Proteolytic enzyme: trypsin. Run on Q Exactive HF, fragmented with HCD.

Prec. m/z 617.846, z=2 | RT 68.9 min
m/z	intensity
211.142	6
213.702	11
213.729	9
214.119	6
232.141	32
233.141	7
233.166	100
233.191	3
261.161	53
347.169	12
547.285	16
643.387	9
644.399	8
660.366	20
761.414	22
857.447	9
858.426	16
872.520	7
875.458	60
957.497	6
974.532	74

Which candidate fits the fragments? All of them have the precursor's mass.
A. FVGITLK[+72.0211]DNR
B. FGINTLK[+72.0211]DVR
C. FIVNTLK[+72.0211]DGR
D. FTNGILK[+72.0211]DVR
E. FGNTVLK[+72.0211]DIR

Answer C: FIVNTLK[+72.0211]DGR. Counting the matched b and y ions gives 0 for A, 0 for B, 8 for C, 1 for D and 0 for E.

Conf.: 90%
Peak assignments: 214.119 internal-VN | 232.141 y2 | 233.166 a2 | 261.161 b2 | 347.169 y3 | 547.285 y4 | 660.366 y5 | 761.414 y6 | 857.447 y7-H2O | 858.426 y7-NH3 | 875.458 y7 | 957.497 y8-NH3 | 974.532 y8